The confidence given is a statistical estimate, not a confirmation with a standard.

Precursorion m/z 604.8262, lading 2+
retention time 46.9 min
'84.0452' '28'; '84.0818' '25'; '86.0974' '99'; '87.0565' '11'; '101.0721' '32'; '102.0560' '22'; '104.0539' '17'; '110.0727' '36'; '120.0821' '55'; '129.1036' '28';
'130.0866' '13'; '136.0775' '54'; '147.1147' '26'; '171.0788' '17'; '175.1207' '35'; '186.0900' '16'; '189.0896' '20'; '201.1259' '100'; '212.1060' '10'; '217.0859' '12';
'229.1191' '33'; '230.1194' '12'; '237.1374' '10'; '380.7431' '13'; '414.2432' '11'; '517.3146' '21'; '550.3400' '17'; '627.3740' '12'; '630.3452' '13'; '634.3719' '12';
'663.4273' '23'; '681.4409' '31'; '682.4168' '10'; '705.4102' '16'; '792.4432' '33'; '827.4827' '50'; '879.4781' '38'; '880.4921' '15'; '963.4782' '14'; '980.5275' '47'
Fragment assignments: y1 (175.1207) | y5 (634.3719) | y6 (705.4102) | y7 (792.4432) | y8 (879.4781) | y9 (980.5275) | b2 (229.1191) | a2 (201.1259) | int. TS-H2O (171.0788) | int. TS (189.0896) | Q-NH3 immonium (84.0452) | L/I immonium (86.0974) | Q immonium (101.0721) | F immonium (120.0821)
Ranked matches: {"DITSSAQFALR": "high"}
Mods: none
Calculated monoisotopic mass: 1207.6197 Da
Precursor error: +15.0 ppm
Matched intensity: 52%
Bond coverage: 6 of 10
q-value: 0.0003
Species: Homo sapiens
Neutral mass: 1207.638 Da
Order taken from the database: D1-I2, Q7-L10

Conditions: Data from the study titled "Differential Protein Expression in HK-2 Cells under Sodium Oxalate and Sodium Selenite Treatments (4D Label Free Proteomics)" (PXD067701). Taxonomy: Homo sapiens. Protease: trypsin. The instrument in this experiment was Q Exactive; ions were fragmented by HCD.